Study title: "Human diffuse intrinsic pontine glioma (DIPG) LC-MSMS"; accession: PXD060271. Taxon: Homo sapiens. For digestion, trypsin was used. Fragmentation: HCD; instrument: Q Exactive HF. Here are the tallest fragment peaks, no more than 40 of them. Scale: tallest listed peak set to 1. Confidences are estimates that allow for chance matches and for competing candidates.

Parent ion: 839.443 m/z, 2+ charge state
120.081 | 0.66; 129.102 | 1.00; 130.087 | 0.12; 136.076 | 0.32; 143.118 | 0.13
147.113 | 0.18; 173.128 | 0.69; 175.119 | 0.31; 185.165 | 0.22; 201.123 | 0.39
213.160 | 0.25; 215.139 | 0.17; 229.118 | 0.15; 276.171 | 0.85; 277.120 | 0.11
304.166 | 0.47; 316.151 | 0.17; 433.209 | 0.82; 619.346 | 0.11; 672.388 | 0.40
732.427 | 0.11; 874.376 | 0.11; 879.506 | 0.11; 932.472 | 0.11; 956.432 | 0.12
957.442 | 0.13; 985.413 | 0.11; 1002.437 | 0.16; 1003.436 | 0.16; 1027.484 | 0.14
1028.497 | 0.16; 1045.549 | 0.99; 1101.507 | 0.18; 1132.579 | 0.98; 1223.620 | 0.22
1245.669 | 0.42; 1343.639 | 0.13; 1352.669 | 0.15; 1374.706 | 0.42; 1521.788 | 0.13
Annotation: y1 +R at 175.119, y2 +T at 276.171, y5 +PWI at 672.388, y8 +PFE at 1045.549, y9 +S at 1132.579, y10 +I at 1245.669, y11 +E at 1374.706, y12 +F at 1521.788, b2 +(+57.02)-VF at 304.166, b3 +E at 433.209, a1 at 129.102, IS-CO internal at 173.128, IS internal at 201.123, IT internal at 215.139, FE internal at 277.120, imm. F at 120.081
Sequences that fit:
* (+57.02)-VFEISPFEPWITR	80%